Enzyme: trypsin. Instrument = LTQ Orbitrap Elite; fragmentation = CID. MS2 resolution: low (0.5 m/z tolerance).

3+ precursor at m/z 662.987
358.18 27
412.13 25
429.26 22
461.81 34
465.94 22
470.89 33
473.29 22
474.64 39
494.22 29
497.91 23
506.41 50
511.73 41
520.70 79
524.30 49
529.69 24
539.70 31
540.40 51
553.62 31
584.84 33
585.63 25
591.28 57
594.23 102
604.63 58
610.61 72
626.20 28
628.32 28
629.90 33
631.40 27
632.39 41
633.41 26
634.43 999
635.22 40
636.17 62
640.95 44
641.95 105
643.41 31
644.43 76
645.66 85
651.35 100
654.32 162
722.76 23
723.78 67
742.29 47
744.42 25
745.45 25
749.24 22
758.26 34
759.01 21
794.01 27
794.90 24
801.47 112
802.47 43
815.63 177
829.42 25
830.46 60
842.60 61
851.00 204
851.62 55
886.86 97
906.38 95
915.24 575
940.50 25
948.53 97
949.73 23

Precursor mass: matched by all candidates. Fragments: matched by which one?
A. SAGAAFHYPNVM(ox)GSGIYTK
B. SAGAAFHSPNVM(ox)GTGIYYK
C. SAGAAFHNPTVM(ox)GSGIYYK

SAGAAFHSPNVM(ox)GTGIYYK (B).

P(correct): 0.99
Interpreted peaks:
358.18,b5
473.29,y3
594.23,b12++
634.43,y18+++
643.41,y5
744.42,y6
801.47,y7
802.47,y7 13C
815.63,y14++
851.00,y15++
886.86,y16++
906.38,y17-H2O++ or y17-NH3++
915.24,y17++
940.50,b10
948.53,y8
949.73,y8 13C